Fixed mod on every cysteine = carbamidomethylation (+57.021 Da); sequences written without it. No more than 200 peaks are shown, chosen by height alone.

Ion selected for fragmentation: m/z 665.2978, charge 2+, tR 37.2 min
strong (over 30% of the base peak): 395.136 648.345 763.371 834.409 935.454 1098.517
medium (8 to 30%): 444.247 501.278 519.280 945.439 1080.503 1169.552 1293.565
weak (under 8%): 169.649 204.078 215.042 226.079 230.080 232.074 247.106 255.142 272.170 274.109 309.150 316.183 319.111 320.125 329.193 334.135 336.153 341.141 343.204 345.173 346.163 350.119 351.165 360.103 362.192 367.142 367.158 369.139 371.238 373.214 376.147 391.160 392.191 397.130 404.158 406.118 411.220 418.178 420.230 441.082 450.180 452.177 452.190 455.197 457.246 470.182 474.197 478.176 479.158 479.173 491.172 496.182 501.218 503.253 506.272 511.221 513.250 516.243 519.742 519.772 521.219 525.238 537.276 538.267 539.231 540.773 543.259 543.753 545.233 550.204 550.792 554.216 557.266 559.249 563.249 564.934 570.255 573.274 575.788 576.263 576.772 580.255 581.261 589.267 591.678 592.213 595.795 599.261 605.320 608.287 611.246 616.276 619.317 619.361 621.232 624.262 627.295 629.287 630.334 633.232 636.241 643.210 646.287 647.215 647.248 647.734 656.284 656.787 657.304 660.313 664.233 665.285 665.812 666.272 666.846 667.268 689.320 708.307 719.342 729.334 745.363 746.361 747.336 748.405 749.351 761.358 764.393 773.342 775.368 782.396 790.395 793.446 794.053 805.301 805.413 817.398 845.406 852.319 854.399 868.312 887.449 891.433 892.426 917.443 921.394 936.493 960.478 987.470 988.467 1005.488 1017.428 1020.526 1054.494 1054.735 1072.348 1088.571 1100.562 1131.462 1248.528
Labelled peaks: 272.170 [y2]; 373.214 [y3]; 501.278 [y5]; 648.345 [y6]; 763.371 [y7]; 834.409 [y8]; 935.454 [y9]; 1098.517 [y10]; 1169.552 [y11]; 232.074 [b2]; 395.136 [b3]; 496.182 [b4]; 255.142 [y2-NH3]; 630.334 [y6-H2O]; 745.363 [y7-H2O]; 917.443 [y9-H2O]; 1080.503 [y10-H2O]; 576.772 [y11-NH3^2]; 478.176 [b4-H2O]; 204.078 [a2]; 367.142 [a3]; 656.284 [prec-H2O^2]; 656.787 [prec-NH3^2]; 320.125 [int DFG]; 336.153 [int AYT]; 391.160 [int ADFG]
Top hit: CAYTADFGATPR (confidence 0.99)
Calculated mass: 1328.5819 Da
Share of listed intensity explained: 58%
Backbone bonds with an ion: 9 of 11
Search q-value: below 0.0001

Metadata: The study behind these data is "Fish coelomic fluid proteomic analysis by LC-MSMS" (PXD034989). The enzyme used for digestion was trypsin. The data come from timsTOF Pro.